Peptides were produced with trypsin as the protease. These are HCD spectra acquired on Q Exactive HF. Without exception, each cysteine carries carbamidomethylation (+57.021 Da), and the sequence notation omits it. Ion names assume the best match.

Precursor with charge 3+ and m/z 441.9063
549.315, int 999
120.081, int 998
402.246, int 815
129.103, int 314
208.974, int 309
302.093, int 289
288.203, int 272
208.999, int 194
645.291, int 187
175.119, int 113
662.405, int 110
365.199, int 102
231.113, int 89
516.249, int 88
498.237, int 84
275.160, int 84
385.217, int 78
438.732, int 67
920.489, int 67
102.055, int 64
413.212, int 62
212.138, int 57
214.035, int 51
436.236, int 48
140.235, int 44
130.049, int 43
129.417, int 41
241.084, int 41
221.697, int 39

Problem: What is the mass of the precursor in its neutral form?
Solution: 1322.697 Da, calculated as (m/z − 1.00728) × 3.

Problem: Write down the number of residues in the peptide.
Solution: It contains 10 residues.

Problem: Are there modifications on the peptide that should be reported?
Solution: No, none.

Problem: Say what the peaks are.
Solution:
- 175.119: y1 +R
- 288.203: y2 +L
- 402.246: y3 +N
- 549.315: y4 +F
- 275.160: y4^2+
- 662.405: y5 +L
- 920.489: y7 +EE
- 385.217: y3-17
- 516.249: b4-17
- 645.291: b5-17
- 436.236: prec-17^3+
- 102.055: immonium E
- 120.081: immonium F

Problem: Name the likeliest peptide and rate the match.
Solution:
1. QFKEELFNLR: 99%